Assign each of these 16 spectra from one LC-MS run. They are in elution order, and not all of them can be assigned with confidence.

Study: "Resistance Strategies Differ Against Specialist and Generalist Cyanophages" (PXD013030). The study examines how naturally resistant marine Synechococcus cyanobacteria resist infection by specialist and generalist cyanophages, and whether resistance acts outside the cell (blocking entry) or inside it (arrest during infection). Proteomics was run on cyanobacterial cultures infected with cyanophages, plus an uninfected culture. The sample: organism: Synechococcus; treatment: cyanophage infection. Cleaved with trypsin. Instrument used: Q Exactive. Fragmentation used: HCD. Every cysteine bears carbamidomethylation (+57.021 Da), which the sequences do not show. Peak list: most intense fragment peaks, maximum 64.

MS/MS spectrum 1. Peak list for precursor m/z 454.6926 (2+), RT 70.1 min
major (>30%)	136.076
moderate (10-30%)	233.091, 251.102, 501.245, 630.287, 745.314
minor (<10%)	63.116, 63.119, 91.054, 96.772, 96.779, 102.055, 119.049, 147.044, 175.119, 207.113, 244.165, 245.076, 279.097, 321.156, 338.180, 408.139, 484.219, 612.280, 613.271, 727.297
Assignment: unknown

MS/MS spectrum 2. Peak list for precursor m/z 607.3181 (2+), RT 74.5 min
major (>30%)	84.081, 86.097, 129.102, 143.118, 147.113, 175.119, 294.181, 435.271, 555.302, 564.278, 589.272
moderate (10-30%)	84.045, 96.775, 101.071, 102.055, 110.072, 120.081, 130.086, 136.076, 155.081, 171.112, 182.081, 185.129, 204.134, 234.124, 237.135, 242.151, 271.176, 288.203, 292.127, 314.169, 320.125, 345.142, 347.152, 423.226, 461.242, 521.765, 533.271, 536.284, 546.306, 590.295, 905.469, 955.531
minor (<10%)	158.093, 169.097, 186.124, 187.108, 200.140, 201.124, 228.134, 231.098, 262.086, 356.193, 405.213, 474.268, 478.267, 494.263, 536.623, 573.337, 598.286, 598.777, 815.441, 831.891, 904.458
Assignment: no peptide assigned

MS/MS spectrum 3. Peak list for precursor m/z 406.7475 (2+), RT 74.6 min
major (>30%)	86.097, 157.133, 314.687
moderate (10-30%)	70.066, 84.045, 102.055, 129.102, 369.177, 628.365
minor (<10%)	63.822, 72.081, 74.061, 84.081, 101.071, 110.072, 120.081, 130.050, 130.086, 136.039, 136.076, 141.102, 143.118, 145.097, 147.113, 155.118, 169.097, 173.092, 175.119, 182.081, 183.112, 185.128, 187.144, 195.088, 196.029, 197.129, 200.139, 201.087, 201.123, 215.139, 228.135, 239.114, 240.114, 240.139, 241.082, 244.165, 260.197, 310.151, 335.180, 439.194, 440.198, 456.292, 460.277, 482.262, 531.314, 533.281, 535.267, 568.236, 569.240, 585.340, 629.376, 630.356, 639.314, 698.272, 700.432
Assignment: AIPAAEIK, medium
What each peak is: 147.113 is y1, 260.197 is y2, 460.277 is y4, 531.314 is y5, 628.365 is y6, 314.687 is y6++, 185.128 is b2, 129.102 is y1-H2O, 130.086 is y1-NH3, 157.133 is a2, 141.102 is int(PA-CO), 169.097 is int(PA), 173.092 is int(AE-CO), 201.087 is int(AE), 369.177 is int(PAAE), 482.262 is int(PAAEI), 70.066 is imm. P, 84.045 is imm. E-H2O, 84.081 is imm. K-NH3, 86.097 is imm. L/I, 102.055 is imm. E

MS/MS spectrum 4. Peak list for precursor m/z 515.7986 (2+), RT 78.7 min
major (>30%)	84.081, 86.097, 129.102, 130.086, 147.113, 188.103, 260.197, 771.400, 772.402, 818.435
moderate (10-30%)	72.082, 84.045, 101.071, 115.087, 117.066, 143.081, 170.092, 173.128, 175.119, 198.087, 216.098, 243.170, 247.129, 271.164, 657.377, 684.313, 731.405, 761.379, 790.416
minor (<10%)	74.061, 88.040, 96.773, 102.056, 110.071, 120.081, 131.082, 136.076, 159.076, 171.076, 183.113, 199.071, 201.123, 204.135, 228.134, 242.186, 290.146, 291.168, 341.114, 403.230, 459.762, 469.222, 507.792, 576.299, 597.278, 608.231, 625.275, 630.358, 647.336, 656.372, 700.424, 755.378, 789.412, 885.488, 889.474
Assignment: unknown

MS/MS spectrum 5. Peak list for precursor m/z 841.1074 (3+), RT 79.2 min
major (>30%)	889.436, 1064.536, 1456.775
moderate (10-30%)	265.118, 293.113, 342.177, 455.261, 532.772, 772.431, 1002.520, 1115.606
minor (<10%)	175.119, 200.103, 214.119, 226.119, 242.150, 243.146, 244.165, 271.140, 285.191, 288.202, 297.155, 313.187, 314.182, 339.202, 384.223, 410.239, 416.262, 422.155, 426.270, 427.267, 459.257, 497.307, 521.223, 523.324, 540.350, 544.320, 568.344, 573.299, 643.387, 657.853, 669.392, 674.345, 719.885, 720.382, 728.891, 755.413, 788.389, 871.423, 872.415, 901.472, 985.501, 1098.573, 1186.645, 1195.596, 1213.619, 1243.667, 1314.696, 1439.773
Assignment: no reliable match

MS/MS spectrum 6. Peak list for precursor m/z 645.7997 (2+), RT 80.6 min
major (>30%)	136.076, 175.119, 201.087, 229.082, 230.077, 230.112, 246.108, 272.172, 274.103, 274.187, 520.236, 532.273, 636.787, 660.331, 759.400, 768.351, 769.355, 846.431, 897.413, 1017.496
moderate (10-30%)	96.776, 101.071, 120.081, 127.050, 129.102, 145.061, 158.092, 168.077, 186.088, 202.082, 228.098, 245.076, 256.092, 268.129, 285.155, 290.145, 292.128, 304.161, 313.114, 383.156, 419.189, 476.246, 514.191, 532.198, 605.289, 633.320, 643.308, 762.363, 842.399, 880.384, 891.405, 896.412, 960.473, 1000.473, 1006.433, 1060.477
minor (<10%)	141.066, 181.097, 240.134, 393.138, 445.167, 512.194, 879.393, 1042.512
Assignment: none found

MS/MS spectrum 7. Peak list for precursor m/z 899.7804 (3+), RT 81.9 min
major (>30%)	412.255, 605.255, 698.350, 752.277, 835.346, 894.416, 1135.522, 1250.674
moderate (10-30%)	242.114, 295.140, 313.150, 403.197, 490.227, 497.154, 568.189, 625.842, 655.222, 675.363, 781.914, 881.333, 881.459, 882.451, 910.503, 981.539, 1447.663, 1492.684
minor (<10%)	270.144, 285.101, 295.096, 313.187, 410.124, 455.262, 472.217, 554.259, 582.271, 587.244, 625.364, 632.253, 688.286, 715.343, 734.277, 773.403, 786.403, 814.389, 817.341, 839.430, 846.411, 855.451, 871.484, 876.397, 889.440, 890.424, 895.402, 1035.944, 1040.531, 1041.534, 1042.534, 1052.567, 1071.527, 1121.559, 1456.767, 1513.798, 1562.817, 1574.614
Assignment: unassigned

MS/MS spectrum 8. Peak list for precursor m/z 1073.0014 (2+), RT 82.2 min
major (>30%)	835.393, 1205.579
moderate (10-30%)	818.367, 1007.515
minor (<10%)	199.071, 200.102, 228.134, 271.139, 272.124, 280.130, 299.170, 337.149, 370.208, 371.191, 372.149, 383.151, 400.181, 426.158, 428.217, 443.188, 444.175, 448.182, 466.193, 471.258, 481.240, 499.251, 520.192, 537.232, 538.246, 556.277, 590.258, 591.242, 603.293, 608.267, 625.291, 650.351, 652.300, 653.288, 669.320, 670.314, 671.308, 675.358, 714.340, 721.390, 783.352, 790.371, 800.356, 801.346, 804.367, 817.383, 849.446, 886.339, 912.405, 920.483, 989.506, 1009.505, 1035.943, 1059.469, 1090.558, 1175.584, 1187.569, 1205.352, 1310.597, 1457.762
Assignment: unidentified

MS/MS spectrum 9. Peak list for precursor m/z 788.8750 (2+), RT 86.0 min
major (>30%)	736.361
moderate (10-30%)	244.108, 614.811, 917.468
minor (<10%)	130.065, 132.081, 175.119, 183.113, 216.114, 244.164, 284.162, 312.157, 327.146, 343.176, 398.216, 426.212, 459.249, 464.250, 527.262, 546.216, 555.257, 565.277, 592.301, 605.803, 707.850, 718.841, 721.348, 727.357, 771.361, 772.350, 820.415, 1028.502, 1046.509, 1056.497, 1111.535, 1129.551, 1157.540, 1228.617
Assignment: no reliable match

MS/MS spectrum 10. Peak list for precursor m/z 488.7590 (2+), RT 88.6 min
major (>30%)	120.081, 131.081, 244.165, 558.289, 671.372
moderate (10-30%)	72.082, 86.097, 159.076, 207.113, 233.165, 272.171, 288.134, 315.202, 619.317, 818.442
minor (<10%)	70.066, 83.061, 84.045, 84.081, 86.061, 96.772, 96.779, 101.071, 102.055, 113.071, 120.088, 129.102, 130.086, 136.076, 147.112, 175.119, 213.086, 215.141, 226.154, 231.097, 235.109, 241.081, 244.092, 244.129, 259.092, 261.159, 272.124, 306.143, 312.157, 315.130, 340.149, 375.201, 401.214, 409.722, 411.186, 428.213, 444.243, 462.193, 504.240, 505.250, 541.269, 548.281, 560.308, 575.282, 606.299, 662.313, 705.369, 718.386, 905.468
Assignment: none found

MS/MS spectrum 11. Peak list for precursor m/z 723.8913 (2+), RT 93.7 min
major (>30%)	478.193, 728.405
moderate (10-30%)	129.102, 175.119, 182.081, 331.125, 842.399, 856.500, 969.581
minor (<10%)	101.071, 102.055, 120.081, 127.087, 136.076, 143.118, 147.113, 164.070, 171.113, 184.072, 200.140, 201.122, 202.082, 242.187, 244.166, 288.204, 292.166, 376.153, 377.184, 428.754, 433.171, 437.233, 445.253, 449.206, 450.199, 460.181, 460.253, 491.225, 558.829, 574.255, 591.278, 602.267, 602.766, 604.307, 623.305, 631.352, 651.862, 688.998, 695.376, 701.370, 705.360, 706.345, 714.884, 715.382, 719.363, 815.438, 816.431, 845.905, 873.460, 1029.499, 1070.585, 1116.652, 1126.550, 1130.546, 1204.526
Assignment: no confident match

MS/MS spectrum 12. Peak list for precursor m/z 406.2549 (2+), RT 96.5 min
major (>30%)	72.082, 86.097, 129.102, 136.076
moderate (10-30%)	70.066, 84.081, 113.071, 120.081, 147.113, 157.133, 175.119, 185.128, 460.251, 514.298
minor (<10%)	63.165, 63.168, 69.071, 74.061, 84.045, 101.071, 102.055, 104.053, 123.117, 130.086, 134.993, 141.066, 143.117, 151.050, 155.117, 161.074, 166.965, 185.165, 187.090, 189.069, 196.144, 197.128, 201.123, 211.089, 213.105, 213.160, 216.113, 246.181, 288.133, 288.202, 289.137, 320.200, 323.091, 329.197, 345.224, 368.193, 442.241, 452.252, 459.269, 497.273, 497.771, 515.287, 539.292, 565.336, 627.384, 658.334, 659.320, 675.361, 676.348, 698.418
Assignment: IALEPLR, medium
What each peak is: 175.119 is y1, 288.202 is y2, 514.298 is y4, 627.384 is y5, 698.418 is y6, 185.128 is b2, 497.273 is y4-NH3, 157.133 is a2, 70.066 is imm. P, 84.045 is imm. E-H2O, 86.097 is imm. L/I, 102.055 is imm. E

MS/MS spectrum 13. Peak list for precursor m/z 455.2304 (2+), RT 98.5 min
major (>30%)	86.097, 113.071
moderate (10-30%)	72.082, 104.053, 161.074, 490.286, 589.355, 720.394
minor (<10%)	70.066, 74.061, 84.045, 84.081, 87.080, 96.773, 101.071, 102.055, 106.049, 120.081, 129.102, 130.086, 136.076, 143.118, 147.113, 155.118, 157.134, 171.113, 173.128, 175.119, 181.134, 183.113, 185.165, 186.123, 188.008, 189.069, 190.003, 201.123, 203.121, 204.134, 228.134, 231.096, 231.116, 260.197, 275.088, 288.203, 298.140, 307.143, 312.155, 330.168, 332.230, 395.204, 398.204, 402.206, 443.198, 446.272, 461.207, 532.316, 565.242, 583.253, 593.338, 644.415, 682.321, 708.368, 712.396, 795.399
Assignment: GGIVEFCK, medium
What each peak is: 147.113 is y1, 307.143 is y2, 583.253 is y4, 682.321 is y5, 795.399 is y6, 398.204 is y6++, 228.134 is b3, 129.102 is y1-H2O, 130.086 is y1-NH3, 565.242 is y4-H2O, 72.082 is imm. V, 84.045 is imm. E-H2O, 84.081 is imm. K-NH3, 86.097 is imm. L/I, 102.055 is imm. E, 120.081 is imm. F

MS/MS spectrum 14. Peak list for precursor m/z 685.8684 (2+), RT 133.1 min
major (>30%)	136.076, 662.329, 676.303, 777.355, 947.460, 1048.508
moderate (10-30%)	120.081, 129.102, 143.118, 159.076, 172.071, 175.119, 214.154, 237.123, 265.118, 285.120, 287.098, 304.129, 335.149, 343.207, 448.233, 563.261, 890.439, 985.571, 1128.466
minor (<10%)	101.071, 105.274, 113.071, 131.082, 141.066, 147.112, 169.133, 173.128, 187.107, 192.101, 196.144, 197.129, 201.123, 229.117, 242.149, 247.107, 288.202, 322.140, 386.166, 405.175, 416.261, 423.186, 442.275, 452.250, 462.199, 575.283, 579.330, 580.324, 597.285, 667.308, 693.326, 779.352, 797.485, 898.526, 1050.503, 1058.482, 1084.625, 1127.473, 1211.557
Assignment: NGDVSTLELVPAR, fairly high
Order not fixed by the main ion series: N1-G2, L7-L9, P11-A12
What each peak is: 175.119 is y1, 343.207 is y3, 442.275 is y4, 797.485 is y7, 898.526 is y8, 985.571 is y9, 1084.625 is y10, 172.071 is b2, 287.098 is b3, 386.166 is b4

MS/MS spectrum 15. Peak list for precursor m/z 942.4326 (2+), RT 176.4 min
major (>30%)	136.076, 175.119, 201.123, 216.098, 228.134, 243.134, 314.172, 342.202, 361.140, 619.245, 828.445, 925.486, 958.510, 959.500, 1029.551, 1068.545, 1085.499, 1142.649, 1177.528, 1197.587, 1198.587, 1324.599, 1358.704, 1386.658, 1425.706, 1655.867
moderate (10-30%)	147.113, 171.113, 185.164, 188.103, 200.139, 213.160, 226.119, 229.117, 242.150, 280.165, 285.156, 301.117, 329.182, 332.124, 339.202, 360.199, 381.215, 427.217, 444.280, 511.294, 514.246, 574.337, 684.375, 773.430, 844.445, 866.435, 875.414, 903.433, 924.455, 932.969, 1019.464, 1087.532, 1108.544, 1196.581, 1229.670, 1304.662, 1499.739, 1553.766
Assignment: unknown

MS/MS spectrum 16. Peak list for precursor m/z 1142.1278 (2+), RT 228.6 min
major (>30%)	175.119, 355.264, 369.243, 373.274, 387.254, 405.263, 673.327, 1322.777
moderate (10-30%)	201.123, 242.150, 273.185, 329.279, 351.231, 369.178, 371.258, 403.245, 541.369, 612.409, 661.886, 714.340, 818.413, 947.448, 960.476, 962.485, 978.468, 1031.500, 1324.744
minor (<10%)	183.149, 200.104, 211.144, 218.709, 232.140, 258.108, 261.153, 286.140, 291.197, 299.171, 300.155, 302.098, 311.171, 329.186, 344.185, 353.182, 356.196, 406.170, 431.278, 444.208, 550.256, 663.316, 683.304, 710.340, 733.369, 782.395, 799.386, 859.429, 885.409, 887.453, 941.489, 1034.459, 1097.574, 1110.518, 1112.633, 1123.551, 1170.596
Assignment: no confident match